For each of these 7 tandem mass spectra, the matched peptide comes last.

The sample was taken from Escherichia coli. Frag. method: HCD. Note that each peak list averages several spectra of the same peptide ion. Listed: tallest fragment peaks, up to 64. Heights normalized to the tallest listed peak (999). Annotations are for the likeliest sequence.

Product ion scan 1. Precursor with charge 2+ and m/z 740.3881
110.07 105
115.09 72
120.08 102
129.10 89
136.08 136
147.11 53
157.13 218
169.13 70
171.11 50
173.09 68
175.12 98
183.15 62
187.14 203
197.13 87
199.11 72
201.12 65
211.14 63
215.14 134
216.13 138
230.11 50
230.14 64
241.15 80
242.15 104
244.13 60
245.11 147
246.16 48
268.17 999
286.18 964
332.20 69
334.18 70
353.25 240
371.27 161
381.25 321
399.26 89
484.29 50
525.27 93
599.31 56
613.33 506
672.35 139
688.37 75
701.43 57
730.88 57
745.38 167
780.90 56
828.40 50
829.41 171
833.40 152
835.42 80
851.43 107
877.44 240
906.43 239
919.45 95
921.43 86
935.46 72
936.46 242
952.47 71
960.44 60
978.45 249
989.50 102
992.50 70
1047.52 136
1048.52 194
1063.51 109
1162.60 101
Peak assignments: {"Y immonium": 136.08, "y1": 175.12, "b2-H2O": 199.11, "y2": 246.16, "y9²⁺": 525.27, "y6": 688.37, "y7-H2O": 833.40, "y7": 851.43, "b8": 921.43, "y8-NH3": 935.46, "y8": 952.47, "y10": 1162.60}
Shortlist:
1. L[+31.9898]ATLPTYEEAIAR - probable
Theoretical neutral mass: 1478.7617 Da; Matched intensity: 12%

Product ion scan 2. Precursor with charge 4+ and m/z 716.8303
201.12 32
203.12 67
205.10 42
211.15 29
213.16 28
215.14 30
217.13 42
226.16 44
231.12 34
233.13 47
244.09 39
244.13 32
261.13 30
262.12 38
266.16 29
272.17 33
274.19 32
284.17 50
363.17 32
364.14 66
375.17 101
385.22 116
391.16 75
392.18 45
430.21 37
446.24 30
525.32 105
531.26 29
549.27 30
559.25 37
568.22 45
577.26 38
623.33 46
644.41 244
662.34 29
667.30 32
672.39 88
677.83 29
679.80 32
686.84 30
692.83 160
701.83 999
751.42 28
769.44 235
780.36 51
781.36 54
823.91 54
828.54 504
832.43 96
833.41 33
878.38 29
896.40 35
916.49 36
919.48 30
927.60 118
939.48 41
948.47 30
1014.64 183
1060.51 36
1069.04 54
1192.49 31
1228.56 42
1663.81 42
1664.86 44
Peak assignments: {"y2-H2O": 266.16, "y2": 284.17, "y7²⁺": 385.22, "y5": 525.32, "y6": 672.39, "y7": 769.44, "y14-NH3²⁺": 823.91, "y14²⁺": 832.43, "y18-NH3²⁺": 1060.51, "y18²⁺": 1069.04, "y14": 1663.81}
Shortlist:
1. YC[+57.0215]MVACPYNVPKYDYNNPFGALHK - probable
Theoretical neutral mass: 2863.2920 Da; Matched intensity: 18%

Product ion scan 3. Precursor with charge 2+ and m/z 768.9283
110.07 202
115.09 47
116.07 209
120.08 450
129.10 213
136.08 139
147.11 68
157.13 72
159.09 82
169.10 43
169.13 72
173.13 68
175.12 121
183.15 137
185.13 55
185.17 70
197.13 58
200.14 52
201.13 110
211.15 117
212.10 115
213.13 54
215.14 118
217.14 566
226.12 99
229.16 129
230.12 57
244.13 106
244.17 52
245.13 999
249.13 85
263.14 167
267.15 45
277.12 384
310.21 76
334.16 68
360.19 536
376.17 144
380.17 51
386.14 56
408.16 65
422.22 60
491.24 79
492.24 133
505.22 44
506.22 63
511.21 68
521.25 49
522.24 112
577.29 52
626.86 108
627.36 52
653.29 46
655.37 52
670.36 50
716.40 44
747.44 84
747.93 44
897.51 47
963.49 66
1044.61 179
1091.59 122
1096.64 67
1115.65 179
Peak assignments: {"H immonium": 110.07, "y1": 175.12, "a2": 200.14, "b3-H2O": 267.15, "b4": 422.22, "y12²⁺": 626.86, "y12²⁺ iso1": 627.36, "y13²⁺": 655.37, "y10": 1044.61, "y11": 1115.65}
Shortlist:
1. [+43.0058]-ALGHAGDVLLAISTR - probable
Theoretical neutral mass: 1535.8420 Da; Matched intensity: 13%

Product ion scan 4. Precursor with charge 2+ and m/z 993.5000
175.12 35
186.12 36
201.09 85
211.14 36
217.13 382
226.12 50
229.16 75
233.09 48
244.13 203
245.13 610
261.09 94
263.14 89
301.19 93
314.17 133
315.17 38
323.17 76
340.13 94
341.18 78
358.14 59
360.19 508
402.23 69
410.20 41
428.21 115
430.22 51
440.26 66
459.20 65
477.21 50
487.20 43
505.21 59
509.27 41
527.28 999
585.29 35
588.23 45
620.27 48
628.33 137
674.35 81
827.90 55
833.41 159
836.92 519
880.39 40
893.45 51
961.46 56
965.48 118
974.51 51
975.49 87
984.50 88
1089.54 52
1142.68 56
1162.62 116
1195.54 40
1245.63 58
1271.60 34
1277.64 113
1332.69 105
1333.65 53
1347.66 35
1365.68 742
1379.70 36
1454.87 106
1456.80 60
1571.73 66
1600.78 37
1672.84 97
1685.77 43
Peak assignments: {"y2-H2O": 186.12, "b2": 201.09, "y3": 301.19, "b3": 314.17, "y4": 402.23, "y16-H2O²⁺": 827.90, "y16²⁺": 836.92, "y17²⁺": 893.45, "y9": 974.51, "p-H2O²⁺": 984.50, "y10": 1089.54, "y12": 1245.63, "y13": 1332.69, "y16": 1672.84, "b16": 1685.77}
Shortlist:
1. EALPGWSGVDSTRLDTPGK - probable
Theoretical neutral mass: 1984.9854 Da; Matched intensity: 20%

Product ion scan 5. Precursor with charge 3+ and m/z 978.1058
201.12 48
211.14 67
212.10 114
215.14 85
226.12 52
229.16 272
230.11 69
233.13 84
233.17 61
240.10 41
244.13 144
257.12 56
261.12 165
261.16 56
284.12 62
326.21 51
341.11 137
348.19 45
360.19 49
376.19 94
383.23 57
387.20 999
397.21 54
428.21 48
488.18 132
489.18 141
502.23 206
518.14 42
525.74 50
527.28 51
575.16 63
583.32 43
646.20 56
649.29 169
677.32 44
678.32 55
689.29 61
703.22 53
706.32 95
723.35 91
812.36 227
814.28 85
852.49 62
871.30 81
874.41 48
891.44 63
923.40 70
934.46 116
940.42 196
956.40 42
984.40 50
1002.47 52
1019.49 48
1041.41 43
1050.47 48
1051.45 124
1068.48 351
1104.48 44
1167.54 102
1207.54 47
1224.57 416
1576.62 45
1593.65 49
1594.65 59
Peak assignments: {"internal NP": 212.10, "internal PAG": 226.12, "a2": 233.17, "internal QQ": 257.12, "b2": 261.16, "b3": 348.19, "y3": 387.20, "y4": 502.23, "y8-H2O²⁺": 525.74, "y5": 649.29, "b6-NH3": 706.32, "b6": 723.35, "y6": 812.36, "b8-NH3": 874.41, "b8": 891.44, "y7-NH3": 923.40, "y7": 940.42, "b10-NH3": 1002.47, "b10": 1019.49, "y8-H2O": 1050.47, "y8-NH3": 1051.45, "y8": 1068.48, "y9": 1167.54, "y10-NH3": 1207.54, "y10": 1224.57}
Shortlist:
1. LFSFNNPAGACPTCDGLGVQQYFDPDR - confident
Theoretical neutral mass: 2931.2956 Da; Matched intensity: 56%

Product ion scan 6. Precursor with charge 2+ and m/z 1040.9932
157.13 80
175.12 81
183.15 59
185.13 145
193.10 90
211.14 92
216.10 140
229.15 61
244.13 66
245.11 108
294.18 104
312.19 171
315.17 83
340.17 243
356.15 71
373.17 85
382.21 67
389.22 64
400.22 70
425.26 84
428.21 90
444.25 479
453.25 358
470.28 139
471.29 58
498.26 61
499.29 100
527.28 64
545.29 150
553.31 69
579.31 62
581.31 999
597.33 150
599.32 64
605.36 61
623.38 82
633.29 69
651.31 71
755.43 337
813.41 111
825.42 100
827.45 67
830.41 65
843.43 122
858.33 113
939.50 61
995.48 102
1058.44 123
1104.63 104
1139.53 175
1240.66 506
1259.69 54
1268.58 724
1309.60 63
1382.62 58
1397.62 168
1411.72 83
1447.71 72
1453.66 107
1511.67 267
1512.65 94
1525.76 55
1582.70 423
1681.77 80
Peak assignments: {"a2": 157.13, "y1": 175.12, "b2": 185.13, "internal PIT-H2O": 294.18, "internal PIT": 312.19, "internal SQV": 315.17, "b4-H2O": 382.21, "b4": 400.22, "a5": 471.29, "b5": 499.29, "b8": 813.41, "y5": 858.33, "y7": 1058.44, "y9": 1268.58, "y10": 1397.62, "y11": 1511.67, "y11 iso1": 1512.65, "y12": 1582.70, "y13": 1681.77}
Shortlist:
1. ALSQVANEPITVFC[+305.0682]AGR - confident
Theoretical neutral mass: 2079.9718 Da; Matched intensity: 33%

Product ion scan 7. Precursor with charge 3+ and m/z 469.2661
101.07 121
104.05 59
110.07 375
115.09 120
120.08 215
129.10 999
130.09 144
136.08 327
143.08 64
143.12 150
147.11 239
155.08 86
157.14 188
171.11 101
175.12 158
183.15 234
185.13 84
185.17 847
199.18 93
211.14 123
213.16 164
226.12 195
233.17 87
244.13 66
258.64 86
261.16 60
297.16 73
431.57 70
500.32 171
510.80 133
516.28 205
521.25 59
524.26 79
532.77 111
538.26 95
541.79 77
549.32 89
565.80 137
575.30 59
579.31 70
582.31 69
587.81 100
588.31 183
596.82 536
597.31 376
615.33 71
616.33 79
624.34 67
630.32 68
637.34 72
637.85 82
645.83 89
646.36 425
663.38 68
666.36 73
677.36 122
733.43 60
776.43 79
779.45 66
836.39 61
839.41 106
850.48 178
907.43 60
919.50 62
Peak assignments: {"Q immonium": 101.07, "y1-H2O": 129.10, "y1-NH3": 130.09, "Y immonium": 136.08, "y1": 147.11, "a2": 183.15, "b2": 211.14, "y11³⁺": 431.57, "y4": 500.32, "y9²⁺": 541.79, "b6": 615.33, "b11²⁺": 630.32, "y5-NH3": 646.36, "y5": 663.38, "y8": 919.50}
Shortlist:
1. IPLYGAQYPQKK - confident
Theoretical neutral mass: 1404.7765 Da; Matched intensity: 32%